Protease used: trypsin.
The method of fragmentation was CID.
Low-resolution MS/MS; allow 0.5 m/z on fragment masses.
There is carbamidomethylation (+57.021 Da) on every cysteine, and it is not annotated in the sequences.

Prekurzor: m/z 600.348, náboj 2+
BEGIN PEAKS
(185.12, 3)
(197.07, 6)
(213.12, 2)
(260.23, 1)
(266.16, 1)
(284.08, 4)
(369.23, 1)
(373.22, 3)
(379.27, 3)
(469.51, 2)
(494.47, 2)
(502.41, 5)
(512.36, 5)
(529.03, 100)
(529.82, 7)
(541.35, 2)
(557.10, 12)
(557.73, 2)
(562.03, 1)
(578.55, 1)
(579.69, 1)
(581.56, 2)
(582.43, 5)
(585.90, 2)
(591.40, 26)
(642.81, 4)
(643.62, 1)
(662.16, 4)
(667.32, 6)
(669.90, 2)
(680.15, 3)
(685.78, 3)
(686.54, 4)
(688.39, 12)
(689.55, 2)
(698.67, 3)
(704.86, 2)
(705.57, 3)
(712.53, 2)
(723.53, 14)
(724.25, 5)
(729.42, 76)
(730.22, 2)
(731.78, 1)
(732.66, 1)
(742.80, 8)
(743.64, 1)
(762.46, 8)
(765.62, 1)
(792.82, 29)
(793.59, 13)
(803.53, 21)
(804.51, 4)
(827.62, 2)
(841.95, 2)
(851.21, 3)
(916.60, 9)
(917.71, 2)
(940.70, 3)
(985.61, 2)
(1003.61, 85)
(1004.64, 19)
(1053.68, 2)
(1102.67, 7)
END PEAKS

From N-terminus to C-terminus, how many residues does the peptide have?
It contains 11 residues.

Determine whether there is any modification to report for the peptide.
No modification to report.

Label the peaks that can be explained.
{"260.23": "y2", "373.22": "y3", "502.41": "y4", "688.39": "y6", "803.53": "y7", "916.60": "y8", "1003.61": "y9", "1102.67": "y10", "197.07": "b2", "284.08": "b3", "512.36": "b5", "1053.68": "b10", "985.61": "y9-H2O", "379.27": "b4-H2O", "591.40": "precursor-H2O 2+", "689.55": "y6 isotope", "804.51": "y7 isotope", "917.71": "y8 isotope", "1004.64": "y9 isotope"}

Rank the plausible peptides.
PVSLDSVELIK
Certainty: 0.99
Next best: none found

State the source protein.
General stress protein Ctc (ctc, P14194), residues 39 to 49.

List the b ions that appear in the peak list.
b2, b3, b5 and b10.